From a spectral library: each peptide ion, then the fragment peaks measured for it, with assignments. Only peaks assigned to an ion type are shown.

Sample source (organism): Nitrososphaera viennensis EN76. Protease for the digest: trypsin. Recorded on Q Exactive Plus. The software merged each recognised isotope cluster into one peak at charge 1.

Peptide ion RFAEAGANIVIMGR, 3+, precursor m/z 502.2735
129.066 2 AG internal
158.092 4 y(1)-NH3
175.119 9 y(1)
185.164 7 IV-CO internal
186.088 6 AN internal
200.103 8 AGA internal
200.139 7 NI-CO internal
213.160 6 IV internal
215.114 6 y(2)-NH3
228.134 2 NI internal
232.140 7 y(2)
243.108 2 GAN internal
346.153 9 y(3)-NH3
363.181 27 y(3)
459.237 2 y(4)-NH3
465.743 2 b(9)^2
476.265 100 y(4)
504.259 9 b(4)
575.335 93 y(5)
632.314 37 b(6)
675.358 9 a(7)
688.417 8 y(6)
703.350 26 b(7)
789.398 9 a(8)
802.458 5 y(7)
817.395 87 b(8)
902.482 14 a(9)
913.450 4 b(9)-NH3
930.479 17 b(9)
Chance of being right: 99%

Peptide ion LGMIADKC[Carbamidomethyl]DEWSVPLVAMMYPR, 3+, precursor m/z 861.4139
183.149 14 PL-CO internal
211.144 13 PL internal
255.146 2 y(2)-NH3
272.172 5 y(2)
302.152 6 b(3)
310.212 6 VPL internal
373.190 2 GMIA internal
381.249 2 PLVA internal
387.240 3 a(4)
415.231 1 b(4)
435.234 5 y(3)
539.282 4 y(9)^2
566.272 5 y(4)
695.294 2 b(12)-NH3^2
697.316 9 y(5)
768.351 25 y(6)
867.419 26 y(7)
980.509 7 y(8)
1077.558 100 y(9)
1133.497 10 b(10)
1176.615 1 y(10)
1263.653 1 y(11)
1388.592 2 b(12)-H2O
Chance of being right: 99%